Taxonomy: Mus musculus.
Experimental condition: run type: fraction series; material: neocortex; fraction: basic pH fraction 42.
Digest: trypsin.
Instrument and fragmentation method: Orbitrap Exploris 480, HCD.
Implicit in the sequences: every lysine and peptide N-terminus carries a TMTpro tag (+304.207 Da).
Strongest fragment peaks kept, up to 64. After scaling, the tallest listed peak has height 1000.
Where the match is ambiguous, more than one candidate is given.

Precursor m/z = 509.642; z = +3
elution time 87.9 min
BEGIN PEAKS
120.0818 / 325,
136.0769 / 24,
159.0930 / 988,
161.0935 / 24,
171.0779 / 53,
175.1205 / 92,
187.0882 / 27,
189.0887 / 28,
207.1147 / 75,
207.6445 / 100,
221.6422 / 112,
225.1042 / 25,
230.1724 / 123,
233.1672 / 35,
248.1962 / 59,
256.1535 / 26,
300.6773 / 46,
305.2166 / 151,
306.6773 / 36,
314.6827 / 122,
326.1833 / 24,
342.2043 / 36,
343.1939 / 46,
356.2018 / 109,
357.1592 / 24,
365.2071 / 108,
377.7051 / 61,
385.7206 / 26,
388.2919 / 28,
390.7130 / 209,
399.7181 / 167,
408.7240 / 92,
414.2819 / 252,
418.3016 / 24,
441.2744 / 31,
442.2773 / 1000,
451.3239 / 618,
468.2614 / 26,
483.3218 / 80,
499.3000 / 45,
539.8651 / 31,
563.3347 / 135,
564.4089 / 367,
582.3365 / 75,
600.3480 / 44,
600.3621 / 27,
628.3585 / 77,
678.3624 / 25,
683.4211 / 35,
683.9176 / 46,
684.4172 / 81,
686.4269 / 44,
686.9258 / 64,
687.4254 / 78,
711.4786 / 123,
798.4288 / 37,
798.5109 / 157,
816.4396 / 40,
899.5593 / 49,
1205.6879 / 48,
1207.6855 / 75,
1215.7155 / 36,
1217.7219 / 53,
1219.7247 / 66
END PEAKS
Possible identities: {"HWTSFLK": "99%"}
Elemental formula: C61[13C]14H113N13[15N]4O16
Calculated monoisotopic mass: 1525.8902 Da
Share of listed intensity explained: 69%
Fragment matches:
451.3239 y1
564.4089 y2
711.4786 y3
798.5109 y4
899.5593 y5
442.2773 b1
221.6422 b1^2
628.3585 b2
314.6827 b2^2
365.2071 b3^2
816.4396 b4
408.7240 b4^2
441.2744 y5-H2O^2
356.2018 b3-H2O^2
798.4288 b4-H2O
399.7181 b4-H2O^2
414.2819 a1
600.3621 a2
161.0935 int. TS-CO
171.0779 int. TS-H2O
189.0887 int. TS
120.0818 immonium F
159.0930 immonium W
305.2166 tag ion